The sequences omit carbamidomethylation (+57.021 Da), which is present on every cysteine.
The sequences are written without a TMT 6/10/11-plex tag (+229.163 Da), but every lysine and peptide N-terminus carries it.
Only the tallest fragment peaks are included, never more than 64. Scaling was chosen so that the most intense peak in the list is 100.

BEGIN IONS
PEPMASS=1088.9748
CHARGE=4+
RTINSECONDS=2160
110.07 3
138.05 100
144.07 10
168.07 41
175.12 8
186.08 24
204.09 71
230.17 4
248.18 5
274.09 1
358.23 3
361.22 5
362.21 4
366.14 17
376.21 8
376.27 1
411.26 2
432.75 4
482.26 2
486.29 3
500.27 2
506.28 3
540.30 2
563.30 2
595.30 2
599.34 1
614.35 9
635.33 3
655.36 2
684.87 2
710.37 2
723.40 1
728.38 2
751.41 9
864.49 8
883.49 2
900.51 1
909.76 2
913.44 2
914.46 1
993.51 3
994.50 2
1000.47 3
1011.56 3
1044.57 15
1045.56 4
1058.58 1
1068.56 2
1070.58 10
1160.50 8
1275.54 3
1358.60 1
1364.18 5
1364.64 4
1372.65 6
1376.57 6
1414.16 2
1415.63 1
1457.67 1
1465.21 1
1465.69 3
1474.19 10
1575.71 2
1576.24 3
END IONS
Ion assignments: imm(H) (110.07) | HexNAc fragment oxonium (138.05) | HexNAc fragment oxonium (144.07) | HexNAc-2H2O oxonium (168.07) | y1 (175.12) | HexNAc-H2O oxonium (186.08) | HexNAc oxonium (204.09) | intact tag (230.17) | b1 (358.23) | HexHexNAc oxonium (366.14) | b4++ (376.21) | b5++ (432.75) | b2 (486.29) | b6++ (506.28) | y4 (595.30) | b3 (614.35) | b9++ (635.33) | b10++ (684.87) | a4 (723.40) | b4 (751.41) | b5 (864.49) | y7 (913.44) | y8 (1000.47) | b6 (1011.56) | y9 (1160.50) | y10 (1275.54) | Y0++ (1372.65) | y11 (1376.57) | Y1++ (1474.19) | Y2++ (1575.71)
Proposed sequence: QQQHLFGSNVTDCSGNFCLFR with an N-glycan of about 1607 Da, composition not settled, taking the precursor as the M+2 isotope peak 90%
Observed mass: 4351.870 Da

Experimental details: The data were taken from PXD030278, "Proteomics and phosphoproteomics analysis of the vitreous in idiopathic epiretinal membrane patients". The sample derives from Homo sapiens. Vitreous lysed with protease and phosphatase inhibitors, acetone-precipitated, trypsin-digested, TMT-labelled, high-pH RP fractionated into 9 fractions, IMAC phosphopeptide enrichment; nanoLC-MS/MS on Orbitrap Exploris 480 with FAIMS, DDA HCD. Conditions of this sample: material: vitreous humor. Enzymatic digestion was performed using trypsin. Spectra were acquired by HCD fragmentation; the instrument was Orbitrap Exploris 480.